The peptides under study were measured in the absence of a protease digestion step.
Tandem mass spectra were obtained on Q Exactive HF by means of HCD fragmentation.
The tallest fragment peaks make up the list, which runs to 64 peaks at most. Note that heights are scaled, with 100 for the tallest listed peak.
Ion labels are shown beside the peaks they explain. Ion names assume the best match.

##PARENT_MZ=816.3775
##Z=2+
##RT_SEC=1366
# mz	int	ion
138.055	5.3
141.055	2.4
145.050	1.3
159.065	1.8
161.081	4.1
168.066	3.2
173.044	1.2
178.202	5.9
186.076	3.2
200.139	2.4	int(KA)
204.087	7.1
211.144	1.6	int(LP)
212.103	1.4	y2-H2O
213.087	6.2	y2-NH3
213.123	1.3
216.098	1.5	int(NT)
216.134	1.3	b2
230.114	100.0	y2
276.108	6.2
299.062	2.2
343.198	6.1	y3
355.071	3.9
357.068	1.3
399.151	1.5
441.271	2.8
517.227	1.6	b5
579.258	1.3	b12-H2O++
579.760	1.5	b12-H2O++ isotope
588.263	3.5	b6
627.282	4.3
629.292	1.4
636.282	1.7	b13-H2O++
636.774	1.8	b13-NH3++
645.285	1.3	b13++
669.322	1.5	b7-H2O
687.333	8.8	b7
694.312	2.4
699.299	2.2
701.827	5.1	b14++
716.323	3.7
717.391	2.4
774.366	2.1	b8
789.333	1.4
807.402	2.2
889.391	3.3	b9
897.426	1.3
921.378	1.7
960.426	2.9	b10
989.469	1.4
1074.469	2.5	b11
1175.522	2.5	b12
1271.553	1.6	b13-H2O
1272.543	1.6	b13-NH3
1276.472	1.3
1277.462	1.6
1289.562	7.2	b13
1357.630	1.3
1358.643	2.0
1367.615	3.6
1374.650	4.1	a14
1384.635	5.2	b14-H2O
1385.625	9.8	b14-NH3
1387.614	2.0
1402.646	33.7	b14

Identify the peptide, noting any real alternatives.
SKADDAVSDANTNLPN
Reliability: 99%

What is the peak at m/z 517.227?
Identity of m/z 517.227: b5 - the first 5 residues (SKADD), charge 1+.

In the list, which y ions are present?
y2 and y3.